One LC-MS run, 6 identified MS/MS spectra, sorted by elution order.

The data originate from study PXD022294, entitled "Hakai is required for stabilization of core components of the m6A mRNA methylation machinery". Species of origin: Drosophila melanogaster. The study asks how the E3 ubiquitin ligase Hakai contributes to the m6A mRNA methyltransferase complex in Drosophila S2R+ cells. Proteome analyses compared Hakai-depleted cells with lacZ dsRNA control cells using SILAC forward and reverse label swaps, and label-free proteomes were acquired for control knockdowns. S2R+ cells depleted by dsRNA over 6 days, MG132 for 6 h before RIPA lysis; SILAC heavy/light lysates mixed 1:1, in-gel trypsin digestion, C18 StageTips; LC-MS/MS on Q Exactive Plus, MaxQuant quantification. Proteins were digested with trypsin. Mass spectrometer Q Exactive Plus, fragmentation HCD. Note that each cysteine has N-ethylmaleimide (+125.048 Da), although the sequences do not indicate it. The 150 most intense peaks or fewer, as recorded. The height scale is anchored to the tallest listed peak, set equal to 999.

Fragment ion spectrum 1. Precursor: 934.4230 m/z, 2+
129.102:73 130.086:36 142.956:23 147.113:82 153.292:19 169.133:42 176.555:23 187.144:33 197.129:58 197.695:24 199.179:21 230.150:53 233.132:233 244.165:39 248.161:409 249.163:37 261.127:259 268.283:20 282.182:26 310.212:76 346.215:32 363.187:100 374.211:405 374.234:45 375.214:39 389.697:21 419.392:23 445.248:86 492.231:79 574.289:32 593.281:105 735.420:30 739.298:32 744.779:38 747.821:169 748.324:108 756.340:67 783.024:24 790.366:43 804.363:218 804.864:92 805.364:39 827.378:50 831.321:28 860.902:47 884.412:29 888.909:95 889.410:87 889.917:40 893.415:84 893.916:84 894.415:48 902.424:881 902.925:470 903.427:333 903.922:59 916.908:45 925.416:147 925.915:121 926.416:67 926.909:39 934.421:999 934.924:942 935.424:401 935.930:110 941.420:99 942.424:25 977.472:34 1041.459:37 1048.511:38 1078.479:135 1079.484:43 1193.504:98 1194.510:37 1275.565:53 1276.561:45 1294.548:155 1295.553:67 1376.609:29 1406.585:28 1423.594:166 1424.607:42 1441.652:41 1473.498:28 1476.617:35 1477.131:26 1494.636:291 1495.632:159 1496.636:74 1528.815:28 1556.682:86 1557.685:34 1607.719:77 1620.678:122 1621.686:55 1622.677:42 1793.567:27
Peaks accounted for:
m/z 147.113: y1
m/z 248.161: y2
m/z 363.187: y3
m/z 492.231: y4
m/z 593.281: y5
m/z 756.340: y6
m/z 827.378: y7
m/z 941.420: y8
m/z 1078.479: y9
m/z 1193.504: y10
m/z 1294.548: y11
m/z 1423.594: y12
m/z 1494.636: y13
m/z 747.821: y13++
m/z 1607.719: y14
m/z 804.363: y14++
m/z 860.902: y15++
m/z 261.127: b2
m/z 374.211: b3
m/z 445.248: b4
m/z 574.289: b5
m/z 790.366: b7
m/z 1041.459: b9
m/z 1275.565: b11
m/z 1376.609: b12
m/z 1620.678: b14
m/z 129.102: y1-H2O
m/z 130.086: y1-NH3
m/z 230.150: y2-H2O
m/z 1476.617: y13-H2O
m/z 197.129: b2-CH4SO
m/z 310.212: b3-CH4SO
m/z 977.472: b9-CH4SO
m/z 1048.511: b10-CH4SO
m/z 1441.652: b13-CH4SO
m/z 1556.682: b14-CH4SO
m/z 233.132: a2
m/z 346.215: a3
m/z 902.424: p-CH4SO++
m/z 925.416: p-H2O++
m/z 934.421: p++
m/z 249.163: y2 M+1
m/z 375.214: b3 M+1
m/z 748.324: y13++ M+1
m/z 804.864: y14++ M+1
m/z 805.364: y14++ M+2
m/z 902.925: p-CH4SO++ M+1
m/z 903.427: p-CH4SO++ M+2
m/z 903.922: p-CH4SO++ M+3
m/z 925.915: p-H2O++ M+1
m/z 926.416: p-H2O++ M+2
m/z 934.924: p++ M+1
m/z 935.424: p++ M+2
m/z 935.930: p++ M+3
m/z 942.424: y8 M+1
m/z 1079.484: y9 M+1
m/z 1194.510: y10 M+1
m/z 1276.561: b11 M+1
m/z 1295.553: y11 M+1
m/z 1424.607: y12 M+1
m/z 1495.632: y13 M+1
m/z 1496.636: y13 M+2
m/z 1557.685: b14-CH4SO M+1
m/z 1621.686: b14 M+1
m/z 1622.677: b14 M+2
Putative peptide: M[Oxidation]LIAETDHNAYTEDTK - secure
Monoisotopic mass: 1866.8306 Da
Organism: Drosophila melanogaster

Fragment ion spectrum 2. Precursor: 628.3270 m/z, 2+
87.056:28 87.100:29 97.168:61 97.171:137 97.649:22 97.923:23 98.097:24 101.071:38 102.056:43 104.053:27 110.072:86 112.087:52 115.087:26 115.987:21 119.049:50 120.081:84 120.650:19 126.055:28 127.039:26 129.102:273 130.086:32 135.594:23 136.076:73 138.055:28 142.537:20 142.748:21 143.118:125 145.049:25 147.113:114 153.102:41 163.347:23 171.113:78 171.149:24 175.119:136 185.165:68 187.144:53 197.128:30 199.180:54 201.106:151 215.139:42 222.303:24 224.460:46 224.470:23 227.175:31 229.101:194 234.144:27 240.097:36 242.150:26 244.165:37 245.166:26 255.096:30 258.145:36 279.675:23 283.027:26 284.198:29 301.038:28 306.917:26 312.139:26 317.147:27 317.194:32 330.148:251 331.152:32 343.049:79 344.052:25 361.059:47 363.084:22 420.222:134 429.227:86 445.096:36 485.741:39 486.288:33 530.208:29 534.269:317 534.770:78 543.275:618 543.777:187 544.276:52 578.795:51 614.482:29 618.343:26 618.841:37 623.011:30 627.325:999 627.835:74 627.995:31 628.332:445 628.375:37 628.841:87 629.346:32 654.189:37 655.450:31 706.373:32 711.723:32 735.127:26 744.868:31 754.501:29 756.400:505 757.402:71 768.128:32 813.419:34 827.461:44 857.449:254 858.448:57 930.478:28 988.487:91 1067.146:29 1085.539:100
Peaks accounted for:
m/z 175.119: y1
m/z 317.194: y3
m/z 756.400: y7
m/z 857.449: y8
m/z 429.227: y8++
m/z 988.487: y9
m/z 1085.539: y10
m/z 543.275: y10++
m/z 578.795: y11++
m/z 171.113: b2
m/z 420.222: y8-H2O++
m/z 485.741: y9-H2O++
m/z 534.269: y10-H2O++
m/z 153.102: b2-H2O
m/z 143.118: a2
m/z 628.332: p++
m/z 201.106: int PM-CO
m/z 229.101: int PM
m/z 242.150: int VAA
m/z 312.139: int PMT-H2O
m/z 330.148: int PMT
m/z 87.056: immonium N
m/z 102.056: immonium E
m/z 104.053: immonium M
m/z 112.087: immonium R-NH3
m/z 331.152: int PMT M+1
m/z 534.770: y10-H2O++ M+1
m/z 543.777: y10++ M+1
m/z 544.276: y10++ M+2
m/z 757.402: y7 M+1
m/z 858.448: y8 M+1
Putative peptide: VAPMTPNEVAAR - secure
Monoisotopic mass: 1254.6391 Da
Organism: Drosophila melanogaster

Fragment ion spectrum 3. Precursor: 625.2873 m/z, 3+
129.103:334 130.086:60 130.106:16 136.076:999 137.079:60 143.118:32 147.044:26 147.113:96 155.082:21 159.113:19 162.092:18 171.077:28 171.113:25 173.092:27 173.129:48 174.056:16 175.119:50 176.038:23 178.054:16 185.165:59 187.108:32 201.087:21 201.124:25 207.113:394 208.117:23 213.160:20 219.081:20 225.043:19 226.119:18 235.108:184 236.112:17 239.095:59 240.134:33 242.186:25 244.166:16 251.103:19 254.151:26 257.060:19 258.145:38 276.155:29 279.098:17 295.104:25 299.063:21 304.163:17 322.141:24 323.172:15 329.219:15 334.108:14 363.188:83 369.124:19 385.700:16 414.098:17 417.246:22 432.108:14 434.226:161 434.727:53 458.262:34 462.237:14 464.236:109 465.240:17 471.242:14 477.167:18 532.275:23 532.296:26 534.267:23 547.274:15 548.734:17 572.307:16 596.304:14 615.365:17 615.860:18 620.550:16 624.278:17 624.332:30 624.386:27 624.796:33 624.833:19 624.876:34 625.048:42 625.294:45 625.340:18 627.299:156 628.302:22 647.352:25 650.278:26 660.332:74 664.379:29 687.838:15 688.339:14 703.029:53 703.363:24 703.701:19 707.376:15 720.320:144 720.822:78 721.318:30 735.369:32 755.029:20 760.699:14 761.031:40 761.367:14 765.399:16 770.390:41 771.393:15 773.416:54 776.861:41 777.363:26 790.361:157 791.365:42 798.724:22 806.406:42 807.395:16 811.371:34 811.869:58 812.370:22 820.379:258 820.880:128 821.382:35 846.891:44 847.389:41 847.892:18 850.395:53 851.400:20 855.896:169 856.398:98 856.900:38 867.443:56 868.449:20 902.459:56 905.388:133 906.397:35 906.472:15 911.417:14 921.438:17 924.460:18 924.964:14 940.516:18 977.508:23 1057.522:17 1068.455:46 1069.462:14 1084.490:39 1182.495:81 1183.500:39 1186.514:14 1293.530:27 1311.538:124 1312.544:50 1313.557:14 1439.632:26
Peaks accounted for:
m/z 147.113: y1
m/z 276.155: y2
m/z 363.188: y3
m/z 464.236: y4
m/z 627.299: y5
m/z 790.361: y6
m/z 905.388: y7
m/z 1068.455: y8
m/z 1182.495: y9
m/z 1311.538: y10
m/z 1439.632: y11
m/z 720.320: y11++
m/z 776.861: y12++
m/z 820.379: y13++
m/z 855.896: y14++
m/z 235.108: b2
m/z 322.141: b3
m/z 806.406: b7
m/z 1084.490: b9
m/z 129.103: y1-H2O
m/z 130.086: y1-NH3
m/z 258.145: y2-H2O
m/z 173.092: y3-H2O++
m/z 1293.530: y10-H2O
m/z 811.371: y13-H2O++
m/z 811.869: y13-NH3++
m/z 846.891: y14-H2O++
m/z 207.113: a2
m/z 173.129: int SL-CO
m/z 201.124: int SL
m/z 242.186: int LK
m/z 251.103: int YD-CO
m/z 279.098: int YD
m/z 329.219: int SLK
m/z 458.262: int SLKE
m/z 136.076: immonium Y
m/z 130.106: y1-H2O M+1
m/z 137.079: immonium Y M+1
m/z 208.117: a2 M+1
m/z 236.112: b2 M+1
m/z 465.240: y4 M+1
m/z 628.302: y5 M+1
m/z 720.822: y11++ M+1
m/z 721.318: y11++ M+2
m/z 777.363: y12++ M+1
m/z 791.365: y6 M+1
m/z 812.370: y13-NH3++ M+1
m/z 820.880: y13++ M+1
m/z 821.382: y13++ M+2
m/z 847.389: y14-H2O++ M+1
m/z 847.892: y14-H2O++ M+2
m/z 856.398: y14++ M+1
m/z 856.900: y14++ M+2
m/z 906.397: y7 M+1
m/z 1069.462: y8 M+1
m/z 1183.500: y9 M+1
m/z 1312.544: y10 M+1
m/z 1313.557: y10 M+2
Putative peptide: YASLKENYDYYTSEK - secure
Monoisotopic mass: 1872.8418 Da

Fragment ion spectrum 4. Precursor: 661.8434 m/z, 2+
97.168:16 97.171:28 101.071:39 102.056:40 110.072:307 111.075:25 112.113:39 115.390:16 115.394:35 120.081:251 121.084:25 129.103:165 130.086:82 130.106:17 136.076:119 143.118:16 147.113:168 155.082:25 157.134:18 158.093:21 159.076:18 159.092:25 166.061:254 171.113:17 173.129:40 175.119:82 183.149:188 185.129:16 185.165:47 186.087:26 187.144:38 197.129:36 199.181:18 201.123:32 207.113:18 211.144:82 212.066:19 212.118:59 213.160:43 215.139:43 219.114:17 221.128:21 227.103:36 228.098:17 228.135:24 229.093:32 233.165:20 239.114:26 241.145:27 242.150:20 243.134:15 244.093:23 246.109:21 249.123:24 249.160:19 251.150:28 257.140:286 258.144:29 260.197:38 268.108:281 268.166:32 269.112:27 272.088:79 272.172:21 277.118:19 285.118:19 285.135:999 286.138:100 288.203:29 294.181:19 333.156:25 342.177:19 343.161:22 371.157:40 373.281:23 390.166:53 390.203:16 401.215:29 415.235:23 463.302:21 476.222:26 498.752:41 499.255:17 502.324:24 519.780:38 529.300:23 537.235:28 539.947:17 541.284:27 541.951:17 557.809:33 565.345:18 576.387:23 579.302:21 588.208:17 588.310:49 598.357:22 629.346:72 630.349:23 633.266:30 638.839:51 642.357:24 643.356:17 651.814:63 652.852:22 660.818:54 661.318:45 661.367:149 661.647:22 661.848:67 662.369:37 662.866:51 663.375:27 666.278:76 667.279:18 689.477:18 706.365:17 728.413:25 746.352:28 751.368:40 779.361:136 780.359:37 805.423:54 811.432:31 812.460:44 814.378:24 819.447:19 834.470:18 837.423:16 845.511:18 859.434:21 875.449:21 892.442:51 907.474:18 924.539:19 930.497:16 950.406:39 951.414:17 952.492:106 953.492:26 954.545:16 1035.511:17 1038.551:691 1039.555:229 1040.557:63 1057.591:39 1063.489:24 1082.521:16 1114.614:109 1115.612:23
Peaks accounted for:
m/z 147.113: y1
m/z 260.197: y2
m/z 373.281: y3
m/z 502.324: y4
m/z 812.460: y6
m/z 1038.551: y8
m/z 519.780: y8++
m/z 588.310: y9++
m/z 285.135: b2
m/z 950.406: b7
m/z 1063.489: b8
m/z 129.103: y1-H2O
m/z 130.086: y1-NH3
m/z 579.302: y9-H2O++
m/z 257.140: a2
m/z 661.848: p++
m/z 215.139: int EL-CO
m/z 227.103: int PE
m/z 243.134: int EL
m/z 249.123: int FE-CO
m/z 277.118: int FE
m/z 390.166: int PEY
m/z 390.203: int FEL
m/z 537.235: int PEYF
m/z 666.278: int PEYFE
m/z 779.361: int PEYFEL
m/z 102.056: immonium E
m/z 110.072: immonium H
m/z 120.081: immonium F
m/z 136.076: immonium Y
m/z 111.075: immonium H M+1
m/z 121.084: immonium F M+1
m/z 130.106: y1-H2O M+1
m/z 258.144: a2 M+1
m/z 286.138: b2 M+1
m/z 667.279: int PEYFE M+1
m/z 780.359: int PEYFEL M+1
m/z 951.414: b7 M+1
m/z 1039.555: y8 M+1
m/z 1040.557: y8 M+2
Putative peptide: FHPEYFELIK - secure
Monoisotopic mass: 1321.6707 Da

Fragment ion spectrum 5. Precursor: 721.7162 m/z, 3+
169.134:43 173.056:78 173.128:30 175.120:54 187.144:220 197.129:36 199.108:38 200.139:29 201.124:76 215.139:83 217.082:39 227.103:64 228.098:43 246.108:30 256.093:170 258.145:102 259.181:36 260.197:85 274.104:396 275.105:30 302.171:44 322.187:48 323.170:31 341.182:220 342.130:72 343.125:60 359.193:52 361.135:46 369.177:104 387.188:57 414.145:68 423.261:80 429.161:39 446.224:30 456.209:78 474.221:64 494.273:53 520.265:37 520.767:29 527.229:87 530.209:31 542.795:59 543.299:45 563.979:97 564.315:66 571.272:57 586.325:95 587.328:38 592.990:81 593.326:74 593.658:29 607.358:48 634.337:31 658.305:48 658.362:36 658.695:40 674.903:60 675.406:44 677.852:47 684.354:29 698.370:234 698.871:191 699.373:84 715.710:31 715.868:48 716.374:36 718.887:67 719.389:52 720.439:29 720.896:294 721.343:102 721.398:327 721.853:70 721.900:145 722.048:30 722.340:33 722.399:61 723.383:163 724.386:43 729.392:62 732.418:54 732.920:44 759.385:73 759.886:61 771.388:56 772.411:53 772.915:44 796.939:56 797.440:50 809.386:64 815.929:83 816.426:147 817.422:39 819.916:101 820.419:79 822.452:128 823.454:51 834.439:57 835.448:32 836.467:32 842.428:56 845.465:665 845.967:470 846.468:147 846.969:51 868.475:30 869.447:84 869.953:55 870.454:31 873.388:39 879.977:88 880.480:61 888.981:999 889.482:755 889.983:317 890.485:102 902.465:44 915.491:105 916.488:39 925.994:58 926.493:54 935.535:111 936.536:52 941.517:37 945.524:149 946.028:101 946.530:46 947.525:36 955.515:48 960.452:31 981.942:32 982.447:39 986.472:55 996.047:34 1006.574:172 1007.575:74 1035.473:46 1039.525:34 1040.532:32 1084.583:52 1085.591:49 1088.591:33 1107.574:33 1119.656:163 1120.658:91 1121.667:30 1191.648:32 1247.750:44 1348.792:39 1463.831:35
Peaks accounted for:
m/z 260.197: y2
m/z 423.261: y3
m/z 586.325: y4
m/z 723.383: y5
m/z 822.452: y6
m/z 935.535: y7
m/z 1006.574: y8
m/z 1119.656: y9
m/z 1247.750: y10
m/z 1348.792: y11
m/z 674.903: y11++
m/z 1463.831: y12
m/z 732.418: y12++
m/z 796.939: y13++
m/z 845.465: y14++
m/z 888.981: y15++
m/z 945.524: y16++
m/z 996.047: y17++
m/z 173.056: b2
m/z 274.104: b3
m/z 387.188: b4
m/z 474.221: b5
m/z 571.272: b6
m/z 836.467: y14-H2O++
m/z 879.977: y15-H2O++
m/z 256.093: b3-H2O
m/z 369.177: b4-H2O
m/z 456.209: b5-H2O
m/z 246.108: a3
m/z 359.193: a4
m/z 446.224: a5
m/z 715.710: p-H2O+++
m/z 173.128: int IS-CO
m/z 187.144: int TI-CO
m/z 197.129: int TI-H2O
m/z 199.108: int PE-CO
m/z 201.124: int IS
m/z 215.139: int TI
m/z 217.082: int DT
m/z 227.103: int PE
m/z 302.171: int TIS
m/z 342.130: int PED
m/z 429.161: int SPED
m/z 684.354: int PEDTKL
m/z 275.105: b3 M+1
m/z 587.328: y4 M+1
m/z 675.406: y11++ M+1
m/z 724.386: y5 M+1
m/z 732.920: y12++ M+1
m/z 797.440: y13++ M+1
m/z 823.454: y6 M+1
m/z 845.967: y14++ M+1
m/z 846.468: y14++ M+2
m/z 846.969: y14++ M+3
m/z 880.480: y15-H2O++ M+1
m/z 889.482: y15++ M+1
m/z 889.983: y15++ M+2
m/z 890.485: y15++ M+3
m/z 936.536: y7 M+1
m/z 946.028: y16++ M+1
m/z 946.530: y16++ M+2
m/z 1007.575: y8 M+1
m/z 1120.658: y9 M+1
m/z 1121.667: y9 M+2
Putative peptide: GDTISPEDTKLAIVHYYLK - secure
Monoisotopic mass: 2162.1259 Da
Organism: Drosophila melanogaster

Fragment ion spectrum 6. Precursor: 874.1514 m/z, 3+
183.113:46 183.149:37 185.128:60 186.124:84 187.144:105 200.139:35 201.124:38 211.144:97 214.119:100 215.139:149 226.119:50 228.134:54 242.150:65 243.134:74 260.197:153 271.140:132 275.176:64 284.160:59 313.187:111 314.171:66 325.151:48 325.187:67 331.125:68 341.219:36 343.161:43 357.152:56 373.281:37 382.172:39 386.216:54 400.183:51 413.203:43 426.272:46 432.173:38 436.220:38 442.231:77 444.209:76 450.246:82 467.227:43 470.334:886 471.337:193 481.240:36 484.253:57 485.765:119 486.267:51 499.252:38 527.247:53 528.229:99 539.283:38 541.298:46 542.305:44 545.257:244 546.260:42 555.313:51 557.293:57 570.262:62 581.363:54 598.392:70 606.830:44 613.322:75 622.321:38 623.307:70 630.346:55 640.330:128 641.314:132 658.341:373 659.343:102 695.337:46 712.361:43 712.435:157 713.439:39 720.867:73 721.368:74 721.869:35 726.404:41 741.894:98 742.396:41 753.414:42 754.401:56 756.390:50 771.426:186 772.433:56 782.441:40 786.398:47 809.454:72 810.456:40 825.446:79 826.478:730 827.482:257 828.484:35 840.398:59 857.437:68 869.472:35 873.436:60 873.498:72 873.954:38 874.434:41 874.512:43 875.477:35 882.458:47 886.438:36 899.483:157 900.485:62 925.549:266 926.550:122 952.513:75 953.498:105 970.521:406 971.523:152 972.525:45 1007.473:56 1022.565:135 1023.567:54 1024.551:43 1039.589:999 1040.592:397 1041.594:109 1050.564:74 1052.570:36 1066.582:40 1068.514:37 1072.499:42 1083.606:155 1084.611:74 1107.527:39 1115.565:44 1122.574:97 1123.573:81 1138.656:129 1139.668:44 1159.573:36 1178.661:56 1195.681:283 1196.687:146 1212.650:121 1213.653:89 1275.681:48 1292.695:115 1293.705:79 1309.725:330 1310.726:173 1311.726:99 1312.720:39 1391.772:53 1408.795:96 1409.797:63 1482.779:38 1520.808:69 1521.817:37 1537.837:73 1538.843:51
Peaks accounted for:
m/z 260.197: y2
m/z 373.281: y3
m/z 187.144: y3++
m/z 470.334: y4
m/z 598.392: y5
m/z 712.435: y6
m/z 826.478: y7
m/z 925.549: y8
m/z 1039.589: y9
m/z 1138.656: y10
m/z 1195.681: y11
m/z 1309.725: y12
m/z 1408.795: y13
m/z 1537.837: y14
m/z 215.139: b2
m/z 545.257: b5
m/z 658.341: b6
m/z 771.426: b7
m/z 899.483: b8
m/z 970.521: b9
m/z 1083.606: b10
m/z 1212.650: b11
m/z 1482.779: b14
m/z 581.363: y5-NH3
m/z 809.454: y7-NH3
m/z 1022.565: y9-NH3
m/z 1178.661: y11-NH3
m/z 1292.695: y12-NH3
m/z 1391.772: y13-NH3
m/z 1520.808: y14-NH3
m/z 284.160: b3-H2O
m/z 413.203: b4-H2O
m/z 527.247: b5-H2O
m/z 528.229: b5-NH3
m/z 640.330: b6-H2O
m/z 641.314: b6-NH3
m/z 753.414: b7-H2O
m/z 754.401: b7-NH3
m/z 882.458: b8-NH3
m/z 952.513: b9-H2O
m/z 953.498: b9-NH3
m/z 1066.582: b10-NH3
m/z 630.346: a6
m/z 1310.726: p++
m/z 183.149: int PL-CO
m/z 185.128: int AI
m/z 186.124: int VN-CO
m/z 200.139: int NI-CO
m/z 211.144: int PL
m/z 214.119: int VN
m/z 226.119: int QP
m/z 228.134: int NI
m/z 242.150: int IQ
m/z 243.134: int IE
m/z 271.140: int VNG
m/z 313.187: int IQA
m/z 314.171: int AIE
m/z 325.151: int EVN-H2O
m/z 331.125: int SEN
m/z 341.219: int NII
m/z 343.161: int EVN
m/z 357.152: int NNQ
m/z 400.183: int EVNG
m/z 426.272: int IIQA
m/z 432.173: int TSEN
m/z 442.231: int QAIE
m/z 444.209: int SENI
m/z 471.337: y4 M+1
m/z 546.260: b5 M+1
m/z 659.343: b6 M+1
m/z 713.439: y6 M+1
m/z 772.433: b7 M+1
m/z 810.456: y7-NH3 M+1
m/z 827.482: y7 M+1
m/z 828.484: y7 M+2
m/z 900.485: b8 M+1
m/z 926.550: y8 M+1
m/z 971.523: b9 M+1
m/z 972.525: b9 M+2
m/z 1023.567: y9-NH3 M+1
m/z 1040.592: y9 M+1
m/z 1041.594: y9 M+2
m/z 1084.611: b10 M+1
m/z 1139.668: y10 M+1
m/z 1196.687: y11 M+1
m/z 1213.653: b11 M+1
m/z 1293.705: y12-NH3 M+1
m/z 1409.797: y13 M+1
m/z 1521.817: y14-NH3 M+1
m/z 1538.843: y14 M+1
Putative peptide: ITSENIIQAIEVNGVNVNNQPLIK - secure
Monoisotopic mass: 2619.4232 Da
Organism: Drosophila melanogaster